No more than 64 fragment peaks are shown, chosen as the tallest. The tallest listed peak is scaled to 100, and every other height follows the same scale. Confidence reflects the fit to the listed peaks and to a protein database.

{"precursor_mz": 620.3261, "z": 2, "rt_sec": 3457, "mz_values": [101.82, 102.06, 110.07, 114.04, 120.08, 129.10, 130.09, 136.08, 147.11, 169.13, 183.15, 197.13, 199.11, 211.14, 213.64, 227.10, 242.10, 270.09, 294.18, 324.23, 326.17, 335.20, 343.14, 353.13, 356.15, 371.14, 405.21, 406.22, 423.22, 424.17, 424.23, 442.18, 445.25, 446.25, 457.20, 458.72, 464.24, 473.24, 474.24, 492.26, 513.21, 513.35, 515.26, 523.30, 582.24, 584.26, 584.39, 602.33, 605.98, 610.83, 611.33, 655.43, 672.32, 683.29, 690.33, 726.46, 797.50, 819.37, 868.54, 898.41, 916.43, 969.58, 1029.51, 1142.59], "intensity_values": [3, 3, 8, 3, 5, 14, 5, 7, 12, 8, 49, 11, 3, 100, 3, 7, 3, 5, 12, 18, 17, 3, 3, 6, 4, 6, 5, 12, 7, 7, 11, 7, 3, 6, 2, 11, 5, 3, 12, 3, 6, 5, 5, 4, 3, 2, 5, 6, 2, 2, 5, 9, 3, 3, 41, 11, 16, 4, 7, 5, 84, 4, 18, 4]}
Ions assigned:
y1 147.11
y3 335.20
y4 464.24
y6 690.33
y7 819.37
y8 916.43
y8^2 458.72
y9 1029.51
y9^2 515.26
y10 1142.59
b2 211.14
b3 324.23
y1-18 129.10
y1-17 130.09
y6-18 672.32
y8-18 898.41
a2 183.15
p-18^2 611.33
internal PE-28 199.11
internal PE 227.10
internal EPE 356.15
internal PEET 457.20
internal PEPEE 582.24
internal PEPEET 683.29
immonium E 102.06
Top hit: PLLPEPEETSK
Assignment confidence: almost certain, 99%
Precursor mass error: -1.4 ppm
Explained intensity: 62%
Cleavages seen: 8 of 10
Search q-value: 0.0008
Source protein: Calpastatin (Cast, P51125)
Residues: 431-441
Stretches of unproven order: P6-E7, T9-S10

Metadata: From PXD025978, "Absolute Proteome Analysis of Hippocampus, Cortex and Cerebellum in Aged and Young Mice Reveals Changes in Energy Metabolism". The biological source of the sample is Mus musculus. Label-free total protein approach proteomics comparing young (1 month) and aged (22 month) mouse brains. Hippocampus, frontal cortex and cerebellum from five animals per age group were analysed to assess age-related changes in energy metabolism and neurotransmission proteins. Sample conditions: strain: C57BL/10J; extract: SDS lysate, MED FASP LysC and trypsin digest. The digest was prepared with trypsin. Spectra were recorded on Q Exactive HF using HCD fragmentation.